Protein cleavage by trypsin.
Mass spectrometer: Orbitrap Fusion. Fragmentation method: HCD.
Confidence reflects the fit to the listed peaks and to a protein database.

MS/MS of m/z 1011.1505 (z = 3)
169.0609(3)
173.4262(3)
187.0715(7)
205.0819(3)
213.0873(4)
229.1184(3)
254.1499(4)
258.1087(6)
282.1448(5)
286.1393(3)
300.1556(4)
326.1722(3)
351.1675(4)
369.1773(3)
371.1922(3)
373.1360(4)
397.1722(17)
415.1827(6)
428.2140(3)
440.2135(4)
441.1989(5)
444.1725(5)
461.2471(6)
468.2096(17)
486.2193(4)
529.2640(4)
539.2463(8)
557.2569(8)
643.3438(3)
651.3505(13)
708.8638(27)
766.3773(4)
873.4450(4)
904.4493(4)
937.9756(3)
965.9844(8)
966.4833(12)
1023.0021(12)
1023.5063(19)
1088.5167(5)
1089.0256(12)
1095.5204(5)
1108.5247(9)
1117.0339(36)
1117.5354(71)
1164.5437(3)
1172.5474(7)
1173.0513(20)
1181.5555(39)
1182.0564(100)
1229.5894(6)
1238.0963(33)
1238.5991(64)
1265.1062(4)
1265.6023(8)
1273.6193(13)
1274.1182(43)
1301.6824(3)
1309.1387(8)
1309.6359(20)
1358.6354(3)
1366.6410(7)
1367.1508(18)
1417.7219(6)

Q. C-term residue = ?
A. Arginine, R.

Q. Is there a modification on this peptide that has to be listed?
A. No, there is none to report.

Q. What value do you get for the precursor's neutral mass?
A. 3030.430 Da, found by subtracting 1.00728 from the m/z and multiplying the difference by 3.

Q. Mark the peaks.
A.
- y4, 461.25
- y8, 904.45
- y11 +RQI, 1301.68
- y11 2+, 651.35
- y12 2+ +D, 708.86
- y13 2+ +D, 766.38
- y15 2+ +TL, 873.45
- y17 2+ +GQ, 965.98
- y18 2+ +N, 1023.00
- y19 2+ +M, 1088.52
- y20 2+ +G, 1117.03
- y21 2+ +E, 1181.56
- y22 2+ +I, 1238.10
- y23 2+ +A, 1273.62
- y24 2+ +A, 1309.14
- y25 2+ +D, 1366.64
- b2 +DA, 187.07
- b3 +L, 300.16
- b4 +D, 415.18
- b5 +A, 486.22
- b6 +A, 557.26
- y20-NH3 2+, 1108.52
- y21-H2O 2+, 1172.55
- y21-NH3 2+, 1173.05
- y22-NH3 2+, 1229.59
- y23-NH3 2+, 1265.11
- b2-H2O, 169.06
- b3-H2O, 282.14
- b4-H2O, 397.17
- b5-H2O, 468.21
- b6-H2O, 539.25
- a6, 529.26
- int LD, 229.12
- int DAA, 258.11
- int ALDA, 371.19
- y17 2+ isotope, 966.48
- y18 2+ isotope, 1023.51
- y19 2+ isotope, 1089.03
- y20 2+ isotope, 1117.54
- y21 2+ isotope, 1182.06
- y22 2+ isotope, 1238.60
- y23-NH3 2+ isotope, 1265.60
- y24 2+ isotope, 1309.64
- y25 2+ isotope, 1367.15

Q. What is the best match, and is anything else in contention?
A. DALDAAIEGMNGQTLDDRQITVNEAQSR
ID confidence: 99%

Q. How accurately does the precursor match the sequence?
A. Taking 1011.1510 as the calculated m/z, the error equals -0.5 ppm.

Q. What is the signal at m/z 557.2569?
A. m/z 557.2569 is labelled b6, which refers to the first 6 residues (DALDAA), charge 1+.

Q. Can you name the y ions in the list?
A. y4, y8, y11, y12, y13, y15, y17, y18, y19, y20, y21, y22, y23, y24 and y25.

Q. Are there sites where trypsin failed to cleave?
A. Cleavage was missed after R18, for a total of 1.